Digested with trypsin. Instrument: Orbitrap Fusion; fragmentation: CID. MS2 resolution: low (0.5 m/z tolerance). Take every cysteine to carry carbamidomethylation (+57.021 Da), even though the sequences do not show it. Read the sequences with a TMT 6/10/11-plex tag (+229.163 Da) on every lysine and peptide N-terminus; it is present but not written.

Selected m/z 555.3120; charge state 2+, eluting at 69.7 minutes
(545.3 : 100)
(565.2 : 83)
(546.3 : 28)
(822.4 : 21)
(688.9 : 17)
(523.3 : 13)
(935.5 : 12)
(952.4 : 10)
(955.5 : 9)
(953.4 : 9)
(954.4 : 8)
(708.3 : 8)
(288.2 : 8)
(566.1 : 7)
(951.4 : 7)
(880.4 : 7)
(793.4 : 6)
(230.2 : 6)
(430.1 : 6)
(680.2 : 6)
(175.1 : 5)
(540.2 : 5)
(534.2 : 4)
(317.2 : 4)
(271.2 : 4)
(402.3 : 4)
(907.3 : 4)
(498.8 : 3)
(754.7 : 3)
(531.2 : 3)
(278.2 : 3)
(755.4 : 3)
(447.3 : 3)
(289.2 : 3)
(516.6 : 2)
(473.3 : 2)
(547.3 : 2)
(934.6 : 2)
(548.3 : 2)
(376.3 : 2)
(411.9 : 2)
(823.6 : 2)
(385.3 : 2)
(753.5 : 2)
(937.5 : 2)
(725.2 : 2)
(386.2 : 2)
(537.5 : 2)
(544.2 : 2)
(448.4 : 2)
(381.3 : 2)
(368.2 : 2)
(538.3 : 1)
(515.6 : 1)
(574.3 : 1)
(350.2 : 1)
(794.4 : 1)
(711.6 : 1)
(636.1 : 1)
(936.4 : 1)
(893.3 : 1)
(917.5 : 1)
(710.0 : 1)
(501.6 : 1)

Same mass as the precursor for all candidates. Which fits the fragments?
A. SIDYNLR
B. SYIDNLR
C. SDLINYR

A; SIDYNLR. Counting the matched b and y ions gives 12 for A, 8 for B and 6 for C.

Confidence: 99%
Ion assignments: y1 175.1; y2-NH3 271.2; y2 288.2; b1 317.2; b2 430.1; b3 545.3; y4 565.2; y4+i 566.1; b4 708.3; y6 793.4; b5 822.4; b6 935.5; b6+i 936.4